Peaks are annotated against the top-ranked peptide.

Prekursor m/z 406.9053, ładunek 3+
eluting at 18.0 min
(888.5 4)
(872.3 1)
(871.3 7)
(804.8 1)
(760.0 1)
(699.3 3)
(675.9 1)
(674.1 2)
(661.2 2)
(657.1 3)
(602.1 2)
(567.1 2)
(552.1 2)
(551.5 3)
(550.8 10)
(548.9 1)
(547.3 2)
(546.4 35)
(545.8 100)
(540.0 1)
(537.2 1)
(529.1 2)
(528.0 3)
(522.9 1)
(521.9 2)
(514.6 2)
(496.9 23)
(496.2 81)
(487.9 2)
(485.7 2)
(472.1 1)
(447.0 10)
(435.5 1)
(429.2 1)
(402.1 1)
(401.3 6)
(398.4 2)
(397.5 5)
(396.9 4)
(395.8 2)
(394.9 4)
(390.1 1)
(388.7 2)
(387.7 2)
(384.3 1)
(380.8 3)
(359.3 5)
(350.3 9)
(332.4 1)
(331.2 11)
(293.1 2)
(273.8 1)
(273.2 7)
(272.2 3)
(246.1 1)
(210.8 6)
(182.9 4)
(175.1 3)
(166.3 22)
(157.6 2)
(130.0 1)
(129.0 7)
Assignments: y1 +R (175.1) | y2 +R (331.2) | y2²⁺ (166.3) | y7²⁺ (447.0) | y8²⁺ +V (496.2) | y9²⁺ +V (545.8) | b8 (888.5)
Top hit: KVVAFEVDRR [very high]
Chemical formula: C54H91N17O15; Share of listed intensity explained: 53%; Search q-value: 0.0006; Source protein: Ribosomal RNA small subunit methyltransferase A (rsmA, A0A2T5IPB5); Protein positions: 77-86; Protein's organism: Trichococcus patagoniensis; Precursor neutral mass: 1217.694 Da

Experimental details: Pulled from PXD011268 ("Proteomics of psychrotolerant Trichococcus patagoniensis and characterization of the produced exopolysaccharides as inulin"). The sample was prepared from Trichococcus patagoniensis. Sample conditions: strain: DSM 18806T; material: cells; treatment: growth at 0 °C; extract: French press lysate, in-gel tryptic digest; fraction: gel slice c. Digestion enzyme: trypsin. Fragmentation was carried out by CID, with LTQ Orbitrap as the instrument. MS2 resolution: low (0.5 m/z tolerance).